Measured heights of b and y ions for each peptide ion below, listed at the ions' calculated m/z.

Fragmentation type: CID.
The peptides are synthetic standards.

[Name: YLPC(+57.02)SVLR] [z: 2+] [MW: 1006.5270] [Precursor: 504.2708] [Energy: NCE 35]
# Product m/z  rel_int  assignment
175.119  0.3  y1
277.155  17.2  b2
288.203  0.3  y2
366.197  100.0  y6++
374.207  0.1  b3
387.271  0.3  y3
422.739  0.5  y7++
474.303  1.1  y4
534.238  0.4  b4
621.270  0.1  b5
634.334  0.8  y5
720.339  0.3  b6
731.387  49.2  y6
833.423  0.6  b7
844.471  0.1  y7

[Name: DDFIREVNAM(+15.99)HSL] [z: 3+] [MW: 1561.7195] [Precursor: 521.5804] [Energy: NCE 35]
# Product m/z  rel_int  assignment
219.134  0.8  y2
231.061  12.1  b2
252.118  0.4  y4++
287.636  1.4  y5++
324.161  0.7  b5++
344.658  5.4  y6++
356.193  2.2  y3
378.130  10.7  b3
388.682  1.9  b6++
394.192  2.7  y7++
438.217  33.0  b7++
458.713  2.6  y8++
491.214  9.7  b4
495.238  12.6  b8++
503.228  25.8  y4
530.757  1.8  b9++
536.764  23.4  y9++
574.265  9.3  y5
593.306  53.1  y10++
604.274  1.2  b10++
647.315  1.8  b5
666.840  100.0  y11++
672.804  2.2  b11++
688.308  35.4  y6
716.320  9.2  b12++
724.354  3.6  y12++
776.357  6.5  b6
787.377  1.1  y7
875.426  4.8  b7
916.419  0.4  y8
989.469  0.3  b8
1060.506  0.1  b9

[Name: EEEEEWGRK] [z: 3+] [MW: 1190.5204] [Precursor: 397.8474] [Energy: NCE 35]
# Product m/z  rel_int  assignment
147.113  0.8  y1
152.111  0.2  y2++
180.621  5.8  y3++
259.092  8.1  b2
273.661  19.0  y4++
303.214  0.5  y2
360.235  3.9  y3
388.135  3.7  b3
402.704  83.7  y6++
467.225  100.0  y7++
517.178  1.1  b4
523.215  0.9  b8++
531.746  2.7  y8++
546.315  2.7  y4
646.220  0.6  b5
675.357  0.2  y5
933.442  0.1  y7

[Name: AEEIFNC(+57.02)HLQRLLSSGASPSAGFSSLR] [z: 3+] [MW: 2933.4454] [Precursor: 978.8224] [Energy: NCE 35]
# Product m/z  rel_int  assignment
330.130  1.9  b3
369.201  0.7  y7++
443.214  1.6  b4
461.243  9.5  y9++
462.267  3.7  y4
501.211  4.1  b8++
504.759  2.1  y10++
540.278  0.4  y11++
557.753  2.8  b9++
568.788  2.2  y12++
590.282  3.3  b5
609.336  2.2  y5
612.304  0.4  y13++
621.782  0.5  b10++
666.357  10.8  y6
699.833  29.9  b11++
704.325  2.4  b6
712.362  7.2  y15++
737.394  5.3  y7
756.375  44.8  b12++
812.917  80.8  b13++
824.426  7.4  y8
846.955  9.3  y17++
856.433  36.1  b14++
864.356  10.7  b7
899.949  14.2  b15++
910.984  19.6  y18++
921.479  100.0  y9
928.460  33.1  b16++
963.978  53.8  b17++
967.526  19.1  y19++
1001.415  5.5  b8
1007.494  72.6  b18++
1008.511  61.1  y10
1079.548  24.3  y11
1114.499  9.2  b9
1116.071  11.6  y21++
1135.055  15.2  b21++
1136.569  25.1  y12
1173.093  17.8  y22++
1223.601  21.9  y13
1237.100  11.6  b23++
1242.557  7.6  b10
1246.627  19.0  y23++
1280.616  2.9  b24++
1303.169  4.0  y24++
1310.634  48.1  y14
1324.132  4.0  b25++
1367.690  6.5  y25++
1380.674  6.6  b26++
1423.718  8.8  y15
1432.211  3.1  y26++
1536.802  1.4  y16
1624.826  2.1  b13
1926.949  1.1  b17

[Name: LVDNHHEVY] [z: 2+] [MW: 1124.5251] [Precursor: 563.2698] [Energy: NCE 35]
# Product m/z  rel_int  assignment
182.081  3.2  y1
213.160  3.9  b2
274.129  0.1  y4++
281.150  4.6  y2
328.187  2.0  b3
358.677  1.6  b6++
399.680  0.9  y6++
410.192  0.4  y3
423.199  36.5  b7++
442.230  0.8  b4
457.194  9.1  y7++
472.733  100.0  b8++
506.728  5.3  y8++
547.251  2.2  y4
579.289  1.4  b5
684.310  1.7  y5
716.347  5.3  b6
798.353  3.3  y6
845.390  12.4  b7
913.380  14.7  y7
944.458  4.9  b8
1012.448  0.7  y8

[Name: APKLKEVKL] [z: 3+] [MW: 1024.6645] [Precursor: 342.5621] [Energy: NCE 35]
# Product m/z  rel_int  assignment
132.102  2.0  y1
169.097  2.6  b2
244.658  0.8  y4++
260.197  1.7  y2
269.689  5.1  b5++
297.192  0.8  b3
308.705  0.7  y5++
334.211  4.7  b6++
359.265  3.8  y3
365.247  1.5  y6++
383.745  0.3  b7++
410.276  1.8  b4
429.295  13.9  y7++
447.792  9.2  b8++
477.821  100.0  y8++
488.308  5.4  y4
538.371  2.8  b5
616.403  0.6  y5
667.414  1.0  b6
729.487  0.9  y6
766.482  0.3  b7